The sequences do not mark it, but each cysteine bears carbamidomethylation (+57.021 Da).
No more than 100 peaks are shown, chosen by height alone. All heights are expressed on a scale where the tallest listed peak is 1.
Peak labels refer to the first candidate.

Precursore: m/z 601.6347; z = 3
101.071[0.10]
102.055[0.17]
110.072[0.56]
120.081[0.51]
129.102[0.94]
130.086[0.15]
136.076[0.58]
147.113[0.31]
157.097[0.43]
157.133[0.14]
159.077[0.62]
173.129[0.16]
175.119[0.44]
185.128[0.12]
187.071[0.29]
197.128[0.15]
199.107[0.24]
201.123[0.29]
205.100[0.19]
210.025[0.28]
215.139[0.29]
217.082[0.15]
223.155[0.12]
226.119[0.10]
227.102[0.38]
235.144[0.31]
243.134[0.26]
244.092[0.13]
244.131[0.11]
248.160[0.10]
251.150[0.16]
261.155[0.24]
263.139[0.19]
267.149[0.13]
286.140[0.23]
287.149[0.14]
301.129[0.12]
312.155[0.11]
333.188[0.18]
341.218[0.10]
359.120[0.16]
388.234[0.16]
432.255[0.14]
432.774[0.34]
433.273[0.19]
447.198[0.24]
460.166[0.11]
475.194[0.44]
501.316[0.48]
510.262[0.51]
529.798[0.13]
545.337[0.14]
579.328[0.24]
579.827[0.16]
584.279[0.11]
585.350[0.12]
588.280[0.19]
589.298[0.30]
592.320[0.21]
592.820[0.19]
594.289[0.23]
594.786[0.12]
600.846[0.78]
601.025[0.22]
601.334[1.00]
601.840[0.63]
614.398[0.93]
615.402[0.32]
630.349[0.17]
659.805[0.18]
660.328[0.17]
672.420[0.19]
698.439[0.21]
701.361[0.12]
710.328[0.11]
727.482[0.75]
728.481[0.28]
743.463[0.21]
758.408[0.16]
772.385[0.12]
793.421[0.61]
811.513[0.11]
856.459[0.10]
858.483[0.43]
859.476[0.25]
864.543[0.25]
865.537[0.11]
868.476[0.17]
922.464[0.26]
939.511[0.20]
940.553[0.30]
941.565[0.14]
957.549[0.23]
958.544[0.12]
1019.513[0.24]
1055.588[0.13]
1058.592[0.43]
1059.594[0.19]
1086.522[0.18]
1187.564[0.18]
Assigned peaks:
- immonium Q, 101.071
- y1-H2O, 129.102
- y1-NH3, 130.086
- y1, 147.113
- a2, 159.077
- b2, 187.071
- y10²⁺, 529.798
- y11²⁺, 579.328
- y11²⁺ iso1, 579.827
- y6, 672.420
- y7, 743.463
- y8, 858.483
- y9, 957.549
- y9 iso1, 958.544
- y10, 1058.592
- y10 iso1, 1059.594
Putative peptide: DATDDQVTVDAANAIRK
Estimated probability: 90%
Mods: none | Elemental formula: C73H123N23O30 | Bonds covered: 8 of 16 | Source protein: Isocitrate dehydrogenase [NADP] (DPMN_100112, A0A9D4R7W7) | Observed mass: 1801.882 Da | Residues the ladder does not order: D1-A2, T3-Q6, A12-R16

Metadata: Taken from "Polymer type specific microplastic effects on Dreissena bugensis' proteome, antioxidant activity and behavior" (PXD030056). The sample was taken from Dreissena rostriformis bugensis. Sample details: material: digestive gland. Proteolytic enzyme: trypsin. Instrument of acquisition: Q Exactive HF-X.